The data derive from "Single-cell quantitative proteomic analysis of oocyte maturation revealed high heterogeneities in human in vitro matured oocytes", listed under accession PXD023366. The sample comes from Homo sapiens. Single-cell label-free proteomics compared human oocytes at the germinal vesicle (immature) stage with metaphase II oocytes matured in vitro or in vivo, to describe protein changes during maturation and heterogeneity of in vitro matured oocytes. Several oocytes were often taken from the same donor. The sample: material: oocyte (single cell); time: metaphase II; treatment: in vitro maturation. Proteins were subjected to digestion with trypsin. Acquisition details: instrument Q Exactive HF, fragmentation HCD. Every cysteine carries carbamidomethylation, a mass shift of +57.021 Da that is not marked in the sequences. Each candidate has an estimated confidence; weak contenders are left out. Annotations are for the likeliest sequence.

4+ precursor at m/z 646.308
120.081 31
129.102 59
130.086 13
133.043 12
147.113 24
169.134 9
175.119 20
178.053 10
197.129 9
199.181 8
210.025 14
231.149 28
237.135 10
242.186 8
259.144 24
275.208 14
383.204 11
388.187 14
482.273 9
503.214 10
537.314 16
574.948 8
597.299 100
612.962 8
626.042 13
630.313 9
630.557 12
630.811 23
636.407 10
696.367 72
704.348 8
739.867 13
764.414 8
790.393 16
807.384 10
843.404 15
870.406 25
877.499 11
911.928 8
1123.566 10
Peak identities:
- y1 +K, 147.113
- y2 +K, 275.208
- y5 +TFL, 636.407
- y9, 1123.566
- y10²⁺ +H, 630.811
- y11²⁺ +F, 704.348
- y12²⁺ +A, 739.867
- y13²⁺ +T, 790.393
- y14²⁺ +C, 870.406
- b3 +RPE, 383.204
- b4 +V, 482.273
- b5 +D, 597.299
- b6 +V, 696.367
- b7 +M[+15.9949], 843.404
- y1-H2O, 129.102
- y1-NH3, 130.086
- b2-NH3, 237.135
- int LK, 242.186
- immonium F, 120.081
- immonium C(cam), 133.043
Sequences that fit:
  RPEVDVM[+15.9949]CTAFHDNEETFLKK: 0.99
Formula: C111H172N30O37S2
Monoisotopic mass: 2581.1941 Da
Organism: Homo sapiens
Measured neutral mass: 2581.203 Da
Termini: one end was not made by the enzyme